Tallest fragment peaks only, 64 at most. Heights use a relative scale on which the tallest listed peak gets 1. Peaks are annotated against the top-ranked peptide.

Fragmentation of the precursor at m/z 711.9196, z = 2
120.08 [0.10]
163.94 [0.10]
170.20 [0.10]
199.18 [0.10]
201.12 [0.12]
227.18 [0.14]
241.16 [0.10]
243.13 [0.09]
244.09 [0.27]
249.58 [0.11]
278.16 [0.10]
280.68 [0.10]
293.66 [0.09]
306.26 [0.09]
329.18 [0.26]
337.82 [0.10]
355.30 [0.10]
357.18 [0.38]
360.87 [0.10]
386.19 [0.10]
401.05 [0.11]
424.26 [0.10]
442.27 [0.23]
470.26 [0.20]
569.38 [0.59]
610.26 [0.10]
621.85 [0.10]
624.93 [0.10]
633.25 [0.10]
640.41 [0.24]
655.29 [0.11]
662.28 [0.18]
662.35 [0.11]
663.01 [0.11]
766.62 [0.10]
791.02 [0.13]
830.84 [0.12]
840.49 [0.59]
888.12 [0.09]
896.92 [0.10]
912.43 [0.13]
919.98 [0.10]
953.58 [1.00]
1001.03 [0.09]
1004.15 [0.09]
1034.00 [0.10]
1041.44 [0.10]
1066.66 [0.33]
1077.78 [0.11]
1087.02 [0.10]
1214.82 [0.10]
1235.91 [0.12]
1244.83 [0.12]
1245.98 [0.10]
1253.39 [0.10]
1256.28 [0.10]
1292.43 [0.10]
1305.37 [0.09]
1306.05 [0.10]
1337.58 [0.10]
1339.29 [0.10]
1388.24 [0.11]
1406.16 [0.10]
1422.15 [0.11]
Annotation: y5 at 569.38, y6 at 640.41, y8 at 840.49, y9 at 953.58, y10 at 1066.66, b3 at 244.09, b4 at 357.18, b5 at 470.26, a4 at 329.18, a5 at 442.27
Putative peptide: GADILLEAAPALLR
Reliability: 90%
Close rivals: nothing close
PTMs: none | Chemical formula: C64H111N17O19 | Calculated monoisotopic mass: 1421.8242 Da | Error: +0.3 ppm | Cleavages seen: 6 of 13 | Protein's organism: Chlamydomonas reinhardtii | Residues the ladder does not order: G1-D3, E7-A8, P10-R14

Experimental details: Species: Chlamydomonas reinhardtii. Sample conditions: material: soluble secretome of mating gametes; extract: SDS-PAGE gel slice, tryptic digest. The proteins were cleaved with trypsin. MS used: Orbitrap Fusion.